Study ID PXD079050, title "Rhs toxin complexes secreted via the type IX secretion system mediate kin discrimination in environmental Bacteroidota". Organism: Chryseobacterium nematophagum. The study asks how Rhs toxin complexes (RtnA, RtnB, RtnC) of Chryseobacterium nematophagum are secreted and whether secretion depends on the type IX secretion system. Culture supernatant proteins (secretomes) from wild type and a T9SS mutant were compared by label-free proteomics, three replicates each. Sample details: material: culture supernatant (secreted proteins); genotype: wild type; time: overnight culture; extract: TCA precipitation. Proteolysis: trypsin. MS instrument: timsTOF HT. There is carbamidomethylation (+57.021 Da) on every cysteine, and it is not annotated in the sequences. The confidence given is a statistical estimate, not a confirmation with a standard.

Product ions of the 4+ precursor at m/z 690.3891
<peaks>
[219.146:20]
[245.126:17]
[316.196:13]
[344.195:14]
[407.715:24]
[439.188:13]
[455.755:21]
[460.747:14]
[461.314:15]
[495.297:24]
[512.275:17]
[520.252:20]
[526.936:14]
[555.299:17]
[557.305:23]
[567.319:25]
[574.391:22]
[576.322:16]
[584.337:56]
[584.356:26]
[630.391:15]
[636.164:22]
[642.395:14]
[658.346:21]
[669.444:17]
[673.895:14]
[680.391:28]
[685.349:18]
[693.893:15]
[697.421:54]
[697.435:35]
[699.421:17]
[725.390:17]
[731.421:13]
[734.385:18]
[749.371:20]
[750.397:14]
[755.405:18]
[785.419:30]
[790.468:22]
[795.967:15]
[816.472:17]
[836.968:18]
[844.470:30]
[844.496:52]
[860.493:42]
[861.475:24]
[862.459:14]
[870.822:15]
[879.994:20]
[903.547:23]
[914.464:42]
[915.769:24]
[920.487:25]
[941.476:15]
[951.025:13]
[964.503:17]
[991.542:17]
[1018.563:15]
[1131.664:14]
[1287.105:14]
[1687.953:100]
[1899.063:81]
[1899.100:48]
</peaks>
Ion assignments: 461.314 -> y4; 574.391 -> y5 +I; 790.468 -> y7 +TD; 903.547 -> y8 +I; 1018.563 -> y9 +N[Deamidated]; 1131.664 -> y10 +I; 795.967 -> y14++; 1687.953 -> y15 +P; 844.496 -> y15++; 1899.063 -> y17 +PN; 584.337 -> b5; 697.421 -> b6 +L; 860.493 -> b7 +Y; 658.346 -> b11++; 567.319 -> b5-NH3; 680.391 -> b6-NH3; 862.459 -> b15-NH3++; 344.195 -> internal-PFV; 557.305 -> internal-PFVNV
Call: KEVINLYPNPFVNVIN[Deamidated]ITDISKVK
ID confidence: 0.98
Molecular formula: C128H208N30O37
Theoretical neutral mass: 2757.5317 Da
Precursor error: -1.6 ppm
Bond coverage: 12 of 23
Protein: T9SS C-terminal target domain-containing protein (D1632_13480, A0A3M7L7M7)